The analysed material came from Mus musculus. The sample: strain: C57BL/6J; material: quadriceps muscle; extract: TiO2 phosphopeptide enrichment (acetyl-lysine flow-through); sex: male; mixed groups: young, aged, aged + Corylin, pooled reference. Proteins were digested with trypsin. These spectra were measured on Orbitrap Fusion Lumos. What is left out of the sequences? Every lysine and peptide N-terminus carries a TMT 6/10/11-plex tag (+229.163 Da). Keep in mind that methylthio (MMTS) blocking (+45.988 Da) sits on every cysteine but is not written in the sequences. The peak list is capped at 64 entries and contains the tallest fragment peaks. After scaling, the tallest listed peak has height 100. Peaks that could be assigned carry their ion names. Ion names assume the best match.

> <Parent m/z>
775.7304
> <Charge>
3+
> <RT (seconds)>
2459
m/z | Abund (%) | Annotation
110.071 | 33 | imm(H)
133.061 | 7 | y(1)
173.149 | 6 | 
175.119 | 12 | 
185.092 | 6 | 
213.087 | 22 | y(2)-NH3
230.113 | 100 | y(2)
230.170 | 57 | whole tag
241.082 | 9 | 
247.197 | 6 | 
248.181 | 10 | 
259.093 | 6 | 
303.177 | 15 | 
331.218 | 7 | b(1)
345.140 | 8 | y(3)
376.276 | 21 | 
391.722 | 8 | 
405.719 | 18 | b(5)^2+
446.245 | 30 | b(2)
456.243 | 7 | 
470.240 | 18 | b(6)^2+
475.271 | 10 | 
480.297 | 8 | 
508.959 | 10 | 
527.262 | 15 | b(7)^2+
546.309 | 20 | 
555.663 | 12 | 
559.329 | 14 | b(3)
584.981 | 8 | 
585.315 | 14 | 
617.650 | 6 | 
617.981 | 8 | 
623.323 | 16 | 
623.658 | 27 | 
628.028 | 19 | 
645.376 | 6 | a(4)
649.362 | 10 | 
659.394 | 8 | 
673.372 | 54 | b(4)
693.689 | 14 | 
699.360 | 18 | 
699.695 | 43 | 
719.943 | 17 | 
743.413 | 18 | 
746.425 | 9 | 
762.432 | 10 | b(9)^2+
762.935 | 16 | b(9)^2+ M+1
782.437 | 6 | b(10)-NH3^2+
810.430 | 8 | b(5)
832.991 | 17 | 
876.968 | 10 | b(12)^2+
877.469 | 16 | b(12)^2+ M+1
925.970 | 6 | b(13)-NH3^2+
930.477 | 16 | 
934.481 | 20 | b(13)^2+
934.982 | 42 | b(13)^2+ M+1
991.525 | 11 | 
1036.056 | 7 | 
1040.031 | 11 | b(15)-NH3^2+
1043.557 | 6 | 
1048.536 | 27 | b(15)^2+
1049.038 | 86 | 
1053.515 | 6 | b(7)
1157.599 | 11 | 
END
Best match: TDLNHENLKGGDDLDPN, 99%
Chemical formula: C92[13C]8H159N25[15N]2O36; Monoisotopic mass: 2324.1650 Da; Error: +1.9 ppm; Explained intensity: 51%; Backbone bonds with an ion: 13 of 16; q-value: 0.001; Source protein: Creatine kinase M-type (Ckm, P07310); Protein positions: 108-124; Order not shown by the fragments: L8-K9, G10-D12